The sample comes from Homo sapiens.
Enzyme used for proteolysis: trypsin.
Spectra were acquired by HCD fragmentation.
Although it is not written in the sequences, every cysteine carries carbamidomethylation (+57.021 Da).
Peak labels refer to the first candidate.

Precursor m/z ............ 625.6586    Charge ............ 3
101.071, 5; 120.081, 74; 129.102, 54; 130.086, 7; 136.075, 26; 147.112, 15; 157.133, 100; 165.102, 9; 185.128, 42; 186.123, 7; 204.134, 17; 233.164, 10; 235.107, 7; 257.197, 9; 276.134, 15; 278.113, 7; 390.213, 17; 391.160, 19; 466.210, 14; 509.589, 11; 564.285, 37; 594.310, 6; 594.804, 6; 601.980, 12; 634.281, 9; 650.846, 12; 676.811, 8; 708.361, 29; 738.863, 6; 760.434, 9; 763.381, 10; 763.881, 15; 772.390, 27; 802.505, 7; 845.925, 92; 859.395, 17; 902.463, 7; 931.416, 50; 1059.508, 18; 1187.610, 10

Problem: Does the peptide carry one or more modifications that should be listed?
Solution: No modifications to list.

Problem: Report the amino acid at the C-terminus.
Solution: Lysine, symbol K.

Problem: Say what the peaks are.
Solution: 101.07 [Q immonium] | 120.08 [F immonium] | 129.10 [y1-H2O] | 130.09 [y1-NH3] | 147.11 [y1] | 157.13 [a2] | 185.13 [b2] | 186.12 [y2-H2O] | 204.13 [y2] | 257.20 [int. KK] | 276.13 [int. FQ] | 390.21 [y3] | 391.16 [int. FQD] | 466.21 [y8++] | 564.29 [y14+++] | 594.31 [y10++] | 601.98 [y15+++] | 634.28 [y5] | 650.85 [y11++] | 708.36 [y12++] | 763.38 [y13-H2O++] | 763.88 [y13-NH3++] | 772.39 [y13++] | 845.93 [y14++] | 902.46 [y15++] | 931.42 [y8] | 1059.51 [y9] | 1187.61 [y10]

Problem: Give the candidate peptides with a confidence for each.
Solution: ALFQDIKKPAEDEWGK
Confidence: 99%
Lower-ranked matches: n/a